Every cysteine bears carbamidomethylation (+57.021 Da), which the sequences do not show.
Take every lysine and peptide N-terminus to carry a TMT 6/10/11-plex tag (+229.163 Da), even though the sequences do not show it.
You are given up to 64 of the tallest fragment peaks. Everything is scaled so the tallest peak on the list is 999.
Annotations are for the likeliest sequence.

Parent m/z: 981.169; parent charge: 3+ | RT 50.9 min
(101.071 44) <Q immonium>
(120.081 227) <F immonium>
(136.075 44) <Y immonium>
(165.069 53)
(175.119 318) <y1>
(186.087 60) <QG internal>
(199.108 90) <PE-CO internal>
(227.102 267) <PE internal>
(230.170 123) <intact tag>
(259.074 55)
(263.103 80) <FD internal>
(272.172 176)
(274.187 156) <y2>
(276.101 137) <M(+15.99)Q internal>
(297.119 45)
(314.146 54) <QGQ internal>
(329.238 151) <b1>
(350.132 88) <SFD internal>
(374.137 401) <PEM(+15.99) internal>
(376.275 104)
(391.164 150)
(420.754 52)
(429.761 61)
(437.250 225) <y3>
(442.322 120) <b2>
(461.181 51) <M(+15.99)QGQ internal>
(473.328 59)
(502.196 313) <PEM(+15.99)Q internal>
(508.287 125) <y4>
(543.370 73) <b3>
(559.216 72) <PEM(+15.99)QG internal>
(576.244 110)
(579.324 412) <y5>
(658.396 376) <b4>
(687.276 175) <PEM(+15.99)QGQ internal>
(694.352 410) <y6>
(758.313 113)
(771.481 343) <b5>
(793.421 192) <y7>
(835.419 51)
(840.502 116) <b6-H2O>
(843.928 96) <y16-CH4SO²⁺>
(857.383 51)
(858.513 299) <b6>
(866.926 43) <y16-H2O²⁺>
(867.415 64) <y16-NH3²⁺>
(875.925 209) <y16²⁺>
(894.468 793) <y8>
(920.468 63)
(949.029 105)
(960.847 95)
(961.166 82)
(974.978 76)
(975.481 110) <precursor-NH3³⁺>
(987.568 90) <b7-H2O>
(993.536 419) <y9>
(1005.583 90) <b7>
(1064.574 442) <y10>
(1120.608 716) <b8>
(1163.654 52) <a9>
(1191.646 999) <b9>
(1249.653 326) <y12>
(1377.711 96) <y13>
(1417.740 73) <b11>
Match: VLTDLSFDAPEM(+15.99)QGQAVTVDAAYVR, 99%
Elemental formula: C126[13C]4H206N31[15N]O43S | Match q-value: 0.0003 | Observed mass: 2940.485 Da

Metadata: Organism of origin: Oceanidesulfovibrio marinus. The sample: run type: fraction series; strain: CS1; material: cells. The proteins underwent trypsin digestion. Fragmentation was carried out by HCD, with Q Exactive Plus as the instrument.